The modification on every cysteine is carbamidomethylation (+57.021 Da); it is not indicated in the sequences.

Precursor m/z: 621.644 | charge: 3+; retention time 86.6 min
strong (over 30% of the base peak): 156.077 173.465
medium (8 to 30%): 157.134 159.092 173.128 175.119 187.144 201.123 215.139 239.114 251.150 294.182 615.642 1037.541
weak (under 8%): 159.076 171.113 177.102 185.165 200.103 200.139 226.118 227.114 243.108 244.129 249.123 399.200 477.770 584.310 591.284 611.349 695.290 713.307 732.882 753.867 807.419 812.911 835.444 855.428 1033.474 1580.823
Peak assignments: 156.077 [y1], 227.114 [y2], 399.200 [y4], 200.103 [y4^2], 611.349 [y6], 835.444 [y8], 1037.541 [y10], 812.911 [y16^2], 239.114 [b2], 713.307 [b7], 695.290 [b7-H2O], 615.642 [precursor-H2O^3], 226.118 [int TAA-H2O], 244.129 [int TAA]
Hits: {"HTCGGSLITTSHVLTAAH": 0.99}
Chemical formula: C78H127N25O26S
Calculated mass: 1861.9105 Da
Bond coverage: 8 of 17
Peptide ends: one end was not made by the enzyme

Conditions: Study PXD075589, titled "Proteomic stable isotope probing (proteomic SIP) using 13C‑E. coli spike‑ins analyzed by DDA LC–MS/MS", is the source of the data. Benchmarking of proteomic stable isotope probing: peptides from E. coli grown with defined 13C enrichment (2%, 5%, 50%) were spiked into mouse fecal microbiome peptides at 10:1 or 100:1 ratios, in triplicate. The aim was to assess detection and atom% quantification of labeled peptides in a complex community background. Experimental condition: organism: mouse gut microbiome with Escherichia coli spike-in; material: feces peptides spiked with E. coli peptides; treatment: 13C-labeled E. coli peptide spike-in; dose: 2 atom% 13C. Digestion was done with trypsin. The instrument in this experiment was Orbitrap Fusion; ions were fragmented by HCD.